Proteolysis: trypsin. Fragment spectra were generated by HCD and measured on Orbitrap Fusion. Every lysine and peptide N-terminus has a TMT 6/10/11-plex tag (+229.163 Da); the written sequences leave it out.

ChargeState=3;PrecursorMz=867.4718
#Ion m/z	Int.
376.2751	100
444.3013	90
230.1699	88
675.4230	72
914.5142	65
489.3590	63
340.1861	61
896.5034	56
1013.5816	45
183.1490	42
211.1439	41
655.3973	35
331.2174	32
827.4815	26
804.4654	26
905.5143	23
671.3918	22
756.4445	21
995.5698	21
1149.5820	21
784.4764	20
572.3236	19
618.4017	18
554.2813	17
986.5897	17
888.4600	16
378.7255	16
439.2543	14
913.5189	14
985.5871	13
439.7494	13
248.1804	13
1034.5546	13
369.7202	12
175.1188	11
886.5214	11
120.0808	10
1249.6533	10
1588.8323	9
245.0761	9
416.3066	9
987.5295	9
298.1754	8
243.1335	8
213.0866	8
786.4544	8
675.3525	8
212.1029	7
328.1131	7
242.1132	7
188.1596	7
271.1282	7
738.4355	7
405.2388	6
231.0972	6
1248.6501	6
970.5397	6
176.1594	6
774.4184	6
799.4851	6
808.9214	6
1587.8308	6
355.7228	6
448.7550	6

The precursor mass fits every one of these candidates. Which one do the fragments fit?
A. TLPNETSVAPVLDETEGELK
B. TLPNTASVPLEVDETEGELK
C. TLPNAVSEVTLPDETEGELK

Answer: B
Tally of matched b and y ions: 11 for A, 17 for B and 12 for C.

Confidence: 0.99
Peak labels:
183.1490  int. LP-CO
211.1439  int. LP
212.1029  int. PN
213.0866  int. ET-H2O
230.1699  cleaved tag
231.0972  int. ET
243.1335  int. LE
245.0761  int. DE
331.2174  b1
340.1861  int. PLE
376.2751  y1
416.3066  a2
439.2543  int. VPLE
444.3013  b2
489.3590  y2
554.2813  int. PLEVD
618.4017  y3
655.3973  b4
675.4230  y4
738.4355  b5-H2O
756.4445  b5
786.4544  y5-H2O
799.4851  a6
804.4654  y5
827.4815  b6
886.5214  a7
896.5034  b7-H2O
905.5143  y6
914.5142  b7
985.5871  a8
995.5698  b8-H2O
1013.5816  b8
1034.5546  y7
1149.5820  y8
1248.6501  y9
1587.8308  y12
1588.8323  y12 isotope